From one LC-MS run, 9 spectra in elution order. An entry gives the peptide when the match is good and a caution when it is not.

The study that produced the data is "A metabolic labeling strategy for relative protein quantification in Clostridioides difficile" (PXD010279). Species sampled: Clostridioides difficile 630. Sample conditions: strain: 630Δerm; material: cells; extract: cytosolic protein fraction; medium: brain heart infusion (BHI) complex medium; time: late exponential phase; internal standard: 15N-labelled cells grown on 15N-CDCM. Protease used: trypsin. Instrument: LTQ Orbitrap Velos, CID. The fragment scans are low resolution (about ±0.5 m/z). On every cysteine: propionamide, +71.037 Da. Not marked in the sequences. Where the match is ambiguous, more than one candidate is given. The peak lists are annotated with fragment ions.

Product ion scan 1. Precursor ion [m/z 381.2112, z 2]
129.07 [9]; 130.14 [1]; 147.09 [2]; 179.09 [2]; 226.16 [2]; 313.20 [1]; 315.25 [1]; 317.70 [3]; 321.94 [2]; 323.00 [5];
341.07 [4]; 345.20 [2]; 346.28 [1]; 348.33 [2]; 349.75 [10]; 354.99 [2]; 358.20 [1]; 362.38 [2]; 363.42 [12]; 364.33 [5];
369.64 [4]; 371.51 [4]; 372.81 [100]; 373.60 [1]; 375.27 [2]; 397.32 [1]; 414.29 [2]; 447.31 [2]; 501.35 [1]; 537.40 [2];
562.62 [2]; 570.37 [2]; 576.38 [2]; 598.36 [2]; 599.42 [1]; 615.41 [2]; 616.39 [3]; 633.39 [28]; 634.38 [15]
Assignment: unassigned

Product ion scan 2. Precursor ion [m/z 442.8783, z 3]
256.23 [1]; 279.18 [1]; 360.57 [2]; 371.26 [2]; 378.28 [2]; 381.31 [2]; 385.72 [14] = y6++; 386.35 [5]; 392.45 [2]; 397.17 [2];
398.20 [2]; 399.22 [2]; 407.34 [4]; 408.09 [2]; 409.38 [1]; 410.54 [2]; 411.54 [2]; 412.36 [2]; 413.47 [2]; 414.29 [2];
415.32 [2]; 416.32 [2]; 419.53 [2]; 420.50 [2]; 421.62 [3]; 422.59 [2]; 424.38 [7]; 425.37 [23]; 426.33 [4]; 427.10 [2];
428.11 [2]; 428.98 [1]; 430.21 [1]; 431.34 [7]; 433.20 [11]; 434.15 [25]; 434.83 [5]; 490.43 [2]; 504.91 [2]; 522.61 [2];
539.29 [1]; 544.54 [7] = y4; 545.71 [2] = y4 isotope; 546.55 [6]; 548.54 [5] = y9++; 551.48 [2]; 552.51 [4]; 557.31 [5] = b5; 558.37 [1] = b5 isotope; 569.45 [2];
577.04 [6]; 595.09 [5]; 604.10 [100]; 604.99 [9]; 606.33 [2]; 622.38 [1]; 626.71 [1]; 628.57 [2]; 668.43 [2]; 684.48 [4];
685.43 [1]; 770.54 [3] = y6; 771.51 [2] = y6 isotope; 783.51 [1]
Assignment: CGSTHPEQLQR
Confidence in the match: very likely
Explained intensity: 12% | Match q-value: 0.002 | Protein match: Phosphoglucosamine mutase (glmM, Q18CL0)

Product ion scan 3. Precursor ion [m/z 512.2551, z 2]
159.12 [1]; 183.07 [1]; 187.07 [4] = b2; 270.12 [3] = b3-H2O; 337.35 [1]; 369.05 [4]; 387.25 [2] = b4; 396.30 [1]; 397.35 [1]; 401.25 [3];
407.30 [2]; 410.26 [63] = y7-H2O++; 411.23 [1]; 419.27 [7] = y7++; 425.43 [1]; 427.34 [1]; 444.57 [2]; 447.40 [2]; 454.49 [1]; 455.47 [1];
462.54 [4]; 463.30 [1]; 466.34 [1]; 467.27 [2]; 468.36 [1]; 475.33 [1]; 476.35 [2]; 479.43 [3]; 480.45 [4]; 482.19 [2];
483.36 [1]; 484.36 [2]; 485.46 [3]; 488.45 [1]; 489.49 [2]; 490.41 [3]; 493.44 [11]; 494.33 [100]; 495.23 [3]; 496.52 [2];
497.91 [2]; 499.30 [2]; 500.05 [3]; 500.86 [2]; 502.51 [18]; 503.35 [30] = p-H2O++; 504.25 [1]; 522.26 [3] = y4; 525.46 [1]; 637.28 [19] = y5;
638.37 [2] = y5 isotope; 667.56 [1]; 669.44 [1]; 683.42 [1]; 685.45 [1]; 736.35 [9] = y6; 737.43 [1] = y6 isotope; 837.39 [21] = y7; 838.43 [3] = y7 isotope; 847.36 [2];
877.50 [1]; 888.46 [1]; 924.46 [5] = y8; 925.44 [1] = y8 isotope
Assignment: VSTVDDIM(+15.99)K
Confidence in the match: near certain
Explained intensity: 45% | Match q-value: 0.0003 | Protein match: Threonylcarbamoyladenosine tRNA methylthiotransferase MtaB (CD630_24480, Q182D3)

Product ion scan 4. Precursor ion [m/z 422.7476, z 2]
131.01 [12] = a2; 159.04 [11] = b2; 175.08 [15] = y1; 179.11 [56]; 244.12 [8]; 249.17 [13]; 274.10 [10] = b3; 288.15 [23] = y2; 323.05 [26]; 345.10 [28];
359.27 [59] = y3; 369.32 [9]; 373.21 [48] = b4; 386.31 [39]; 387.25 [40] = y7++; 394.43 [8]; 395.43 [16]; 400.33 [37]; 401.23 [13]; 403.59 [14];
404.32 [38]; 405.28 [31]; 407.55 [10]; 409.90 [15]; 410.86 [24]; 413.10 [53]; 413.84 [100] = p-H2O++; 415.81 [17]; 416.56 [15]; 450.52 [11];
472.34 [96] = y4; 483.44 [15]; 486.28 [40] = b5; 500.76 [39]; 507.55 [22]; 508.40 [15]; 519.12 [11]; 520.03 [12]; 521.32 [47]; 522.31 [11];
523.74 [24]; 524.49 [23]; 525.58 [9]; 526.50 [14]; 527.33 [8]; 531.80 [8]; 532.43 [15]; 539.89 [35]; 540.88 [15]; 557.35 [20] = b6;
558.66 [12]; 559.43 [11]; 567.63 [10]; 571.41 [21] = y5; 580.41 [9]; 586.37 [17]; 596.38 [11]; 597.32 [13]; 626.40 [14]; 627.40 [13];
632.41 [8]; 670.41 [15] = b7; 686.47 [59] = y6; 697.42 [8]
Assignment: ASDVLAIR
Confidence in the match: near certain
Explained intensity: 38% | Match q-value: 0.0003 | Protein match: Pyruvate kinase (pyk, Q180P2)

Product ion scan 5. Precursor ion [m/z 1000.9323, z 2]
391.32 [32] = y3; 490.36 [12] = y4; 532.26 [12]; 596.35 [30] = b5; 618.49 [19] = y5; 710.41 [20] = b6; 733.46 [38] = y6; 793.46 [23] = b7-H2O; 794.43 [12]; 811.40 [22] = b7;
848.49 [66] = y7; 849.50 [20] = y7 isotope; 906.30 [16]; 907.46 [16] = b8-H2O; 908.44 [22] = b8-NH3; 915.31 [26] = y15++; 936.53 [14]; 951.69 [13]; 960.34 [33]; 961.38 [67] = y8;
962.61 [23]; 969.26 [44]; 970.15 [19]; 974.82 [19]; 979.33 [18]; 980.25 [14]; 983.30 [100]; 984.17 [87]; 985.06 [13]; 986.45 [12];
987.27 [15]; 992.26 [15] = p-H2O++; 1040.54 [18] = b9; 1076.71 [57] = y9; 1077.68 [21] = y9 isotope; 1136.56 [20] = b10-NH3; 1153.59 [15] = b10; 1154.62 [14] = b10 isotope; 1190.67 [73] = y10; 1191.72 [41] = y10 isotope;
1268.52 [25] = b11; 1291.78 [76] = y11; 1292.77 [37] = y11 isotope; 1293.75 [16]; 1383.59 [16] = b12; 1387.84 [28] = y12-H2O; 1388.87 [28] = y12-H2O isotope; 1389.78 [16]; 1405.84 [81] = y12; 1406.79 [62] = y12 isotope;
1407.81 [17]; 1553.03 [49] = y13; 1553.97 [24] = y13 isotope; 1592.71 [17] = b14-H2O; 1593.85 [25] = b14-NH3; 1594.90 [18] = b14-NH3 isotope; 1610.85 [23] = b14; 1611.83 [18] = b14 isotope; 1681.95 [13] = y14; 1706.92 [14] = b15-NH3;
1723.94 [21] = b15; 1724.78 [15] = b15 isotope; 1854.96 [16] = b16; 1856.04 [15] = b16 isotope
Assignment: GDM(+15.99)EFNTNDLDDQVLMK
Confidence in the match: near certain
Explained intensity: 72% | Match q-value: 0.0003 | Protein match: Glutamate--tRNA ligase (gltX, Q18CD6)

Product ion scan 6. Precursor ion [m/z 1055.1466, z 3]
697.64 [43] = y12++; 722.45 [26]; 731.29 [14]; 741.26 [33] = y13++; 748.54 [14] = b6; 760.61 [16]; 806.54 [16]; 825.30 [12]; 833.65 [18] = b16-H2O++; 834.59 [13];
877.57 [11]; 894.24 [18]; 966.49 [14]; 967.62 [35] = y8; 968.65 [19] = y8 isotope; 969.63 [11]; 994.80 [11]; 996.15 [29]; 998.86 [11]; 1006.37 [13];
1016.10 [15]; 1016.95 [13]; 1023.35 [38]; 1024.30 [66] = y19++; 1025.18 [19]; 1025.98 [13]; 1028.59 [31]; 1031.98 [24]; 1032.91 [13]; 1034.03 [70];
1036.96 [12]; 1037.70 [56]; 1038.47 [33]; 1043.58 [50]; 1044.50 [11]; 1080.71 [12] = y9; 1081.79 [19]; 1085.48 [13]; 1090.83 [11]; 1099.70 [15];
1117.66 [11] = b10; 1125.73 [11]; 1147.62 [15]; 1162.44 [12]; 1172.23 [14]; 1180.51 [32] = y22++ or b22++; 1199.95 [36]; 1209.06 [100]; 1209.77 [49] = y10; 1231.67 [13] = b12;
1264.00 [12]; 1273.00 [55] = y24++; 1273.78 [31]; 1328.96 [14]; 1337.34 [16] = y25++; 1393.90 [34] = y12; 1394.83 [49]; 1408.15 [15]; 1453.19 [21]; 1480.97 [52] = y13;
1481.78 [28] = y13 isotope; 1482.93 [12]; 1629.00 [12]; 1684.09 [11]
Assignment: VNNYEQGPNTGGM(+15.99)GTFSPSEIYTEELANK
Confidence in the match: very likely
Explained intensity: 34% | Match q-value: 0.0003 | Protein match: Phosphoribosylamine--glycine ligase (purD, Q18CW4)

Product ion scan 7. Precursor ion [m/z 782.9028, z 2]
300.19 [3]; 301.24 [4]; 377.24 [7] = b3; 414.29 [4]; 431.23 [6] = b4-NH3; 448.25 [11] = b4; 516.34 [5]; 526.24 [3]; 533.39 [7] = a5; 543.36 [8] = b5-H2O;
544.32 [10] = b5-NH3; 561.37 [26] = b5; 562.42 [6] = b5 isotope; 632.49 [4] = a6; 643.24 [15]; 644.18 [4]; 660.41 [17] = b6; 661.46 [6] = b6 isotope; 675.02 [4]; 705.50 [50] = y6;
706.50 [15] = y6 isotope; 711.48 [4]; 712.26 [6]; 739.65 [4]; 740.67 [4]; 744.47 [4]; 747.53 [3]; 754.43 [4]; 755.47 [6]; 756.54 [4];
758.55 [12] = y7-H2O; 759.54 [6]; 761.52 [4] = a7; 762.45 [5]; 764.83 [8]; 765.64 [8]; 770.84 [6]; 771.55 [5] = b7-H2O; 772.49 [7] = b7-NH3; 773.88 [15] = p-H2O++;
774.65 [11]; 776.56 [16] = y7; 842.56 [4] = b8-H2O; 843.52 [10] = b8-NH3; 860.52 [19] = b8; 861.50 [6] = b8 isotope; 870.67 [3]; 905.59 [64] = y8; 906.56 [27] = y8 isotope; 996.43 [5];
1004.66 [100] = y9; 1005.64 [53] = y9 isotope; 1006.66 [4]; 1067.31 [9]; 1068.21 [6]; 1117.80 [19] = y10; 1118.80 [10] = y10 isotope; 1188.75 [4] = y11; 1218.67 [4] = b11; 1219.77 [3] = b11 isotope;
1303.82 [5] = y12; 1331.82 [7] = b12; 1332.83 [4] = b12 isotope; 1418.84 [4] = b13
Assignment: FNDAIVEAPNFLSK
Confidence in the match: near certain
Explained intensity: 79% | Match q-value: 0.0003 | Protein match: Putative component of 'biosynthetic module' domain-containing protein (CD630_16380, Q186J4)

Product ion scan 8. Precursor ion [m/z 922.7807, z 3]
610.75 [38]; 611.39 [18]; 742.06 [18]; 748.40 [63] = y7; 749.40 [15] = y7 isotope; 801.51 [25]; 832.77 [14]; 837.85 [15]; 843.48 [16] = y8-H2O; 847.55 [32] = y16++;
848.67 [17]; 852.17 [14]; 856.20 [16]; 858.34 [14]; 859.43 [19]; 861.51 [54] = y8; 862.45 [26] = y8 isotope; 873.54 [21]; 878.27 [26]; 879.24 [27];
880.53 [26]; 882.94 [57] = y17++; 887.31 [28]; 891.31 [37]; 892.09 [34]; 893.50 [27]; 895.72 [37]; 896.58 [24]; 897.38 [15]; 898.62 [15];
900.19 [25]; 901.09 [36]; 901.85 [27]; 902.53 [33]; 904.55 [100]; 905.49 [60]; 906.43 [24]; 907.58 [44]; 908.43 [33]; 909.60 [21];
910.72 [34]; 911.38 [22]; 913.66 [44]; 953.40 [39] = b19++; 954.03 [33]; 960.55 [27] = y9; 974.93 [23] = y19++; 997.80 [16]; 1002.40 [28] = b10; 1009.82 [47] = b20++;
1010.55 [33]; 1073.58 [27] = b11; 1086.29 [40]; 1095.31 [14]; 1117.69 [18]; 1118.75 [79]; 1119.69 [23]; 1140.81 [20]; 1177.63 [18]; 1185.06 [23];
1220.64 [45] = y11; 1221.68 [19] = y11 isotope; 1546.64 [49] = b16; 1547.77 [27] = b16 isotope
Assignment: GVESQGM(+15.99)ILAAGDDGEPYVLPFTQGAK
Confidence in the match: very likely
Explained intensity: 31% | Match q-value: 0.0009 | Protein match: Methionine--tRNA ligase (metG, Q181D9)

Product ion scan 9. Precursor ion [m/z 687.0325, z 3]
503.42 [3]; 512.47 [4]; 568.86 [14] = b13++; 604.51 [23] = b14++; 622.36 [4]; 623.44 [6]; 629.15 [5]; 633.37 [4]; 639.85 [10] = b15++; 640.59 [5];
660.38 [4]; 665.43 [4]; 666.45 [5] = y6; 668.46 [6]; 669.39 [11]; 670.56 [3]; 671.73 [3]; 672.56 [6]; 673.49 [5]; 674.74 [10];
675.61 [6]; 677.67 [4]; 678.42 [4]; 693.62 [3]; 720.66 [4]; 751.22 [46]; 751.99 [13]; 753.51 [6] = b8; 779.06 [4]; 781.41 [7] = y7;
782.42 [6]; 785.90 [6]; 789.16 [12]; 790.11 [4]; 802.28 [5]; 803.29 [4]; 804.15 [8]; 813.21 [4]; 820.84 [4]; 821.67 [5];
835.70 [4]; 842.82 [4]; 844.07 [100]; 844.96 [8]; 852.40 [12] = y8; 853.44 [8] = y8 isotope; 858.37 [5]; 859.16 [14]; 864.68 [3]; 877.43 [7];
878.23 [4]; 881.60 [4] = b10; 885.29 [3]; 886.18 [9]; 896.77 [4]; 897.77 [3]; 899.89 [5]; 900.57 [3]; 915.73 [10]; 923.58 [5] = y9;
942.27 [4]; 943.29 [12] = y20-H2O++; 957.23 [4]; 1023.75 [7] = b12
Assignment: VGVGDVIIGAAALAADYNGANK
Confidence in the match: very likely
Explained intensity: 21% | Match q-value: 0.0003 | Protein match: Gamma-aminobutyrate metabolism dehydratase/isomerase [includes: 4-hydroxybutyryl-coa dehydratase vinylacetyl-coa-delta-isomerase] (abfD, Q185L4)